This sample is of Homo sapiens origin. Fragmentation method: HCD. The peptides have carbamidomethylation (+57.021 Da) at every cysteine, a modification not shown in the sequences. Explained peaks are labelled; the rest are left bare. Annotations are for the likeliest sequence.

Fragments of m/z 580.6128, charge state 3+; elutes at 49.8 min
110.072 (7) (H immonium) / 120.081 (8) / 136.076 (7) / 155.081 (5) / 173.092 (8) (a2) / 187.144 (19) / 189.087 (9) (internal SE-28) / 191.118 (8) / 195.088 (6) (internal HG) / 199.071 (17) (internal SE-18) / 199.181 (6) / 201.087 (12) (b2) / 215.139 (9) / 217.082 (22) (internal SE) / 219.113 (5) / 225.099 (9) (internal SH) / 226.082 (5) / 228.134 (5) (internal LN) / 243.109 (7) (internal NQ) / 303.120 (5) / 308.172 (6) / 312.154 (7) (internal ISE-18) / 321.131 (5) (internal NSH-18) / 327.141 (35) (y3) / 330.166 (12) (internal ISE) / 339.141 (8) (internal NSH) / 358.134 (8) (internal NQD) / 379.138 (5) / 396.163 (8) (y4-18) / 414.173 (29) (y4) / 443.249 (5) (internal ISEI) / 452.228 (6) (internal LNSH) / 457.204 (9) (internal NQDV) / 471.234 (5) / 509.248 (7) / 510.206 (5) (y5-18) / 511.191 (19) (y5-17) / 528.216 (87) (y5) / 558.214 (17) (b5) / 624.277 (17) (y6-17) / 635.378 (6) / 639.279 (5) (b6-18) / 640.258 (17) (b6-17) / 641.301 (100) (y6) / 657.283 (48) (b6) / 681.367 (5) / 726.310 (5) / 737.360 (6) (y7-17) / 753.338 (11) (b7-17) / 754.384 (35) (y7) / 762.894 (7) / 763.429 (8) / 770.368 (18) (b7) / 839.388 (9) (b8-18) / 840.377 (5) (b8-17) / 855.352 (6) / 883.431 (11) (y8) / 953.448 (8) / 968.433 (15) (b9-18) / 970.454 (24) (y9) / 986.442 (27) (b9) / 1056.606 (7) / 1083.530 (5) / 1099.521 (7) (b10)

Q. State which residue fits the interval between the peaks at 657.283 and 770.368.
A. Here the gap is 113.085, a match for leucine or isoleucine (L/I) with its residue mass of 113.084.

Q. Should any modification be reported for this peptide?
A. No modification to report.

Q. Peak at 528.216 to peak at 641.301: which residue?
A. The gap equals 113.085 and corresponds to leucine or isoleucine (L/I), which has a residue mass of 113.084.

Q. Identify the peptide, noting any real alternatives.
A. AENQDVISEILNSHGN
P(correct): 99%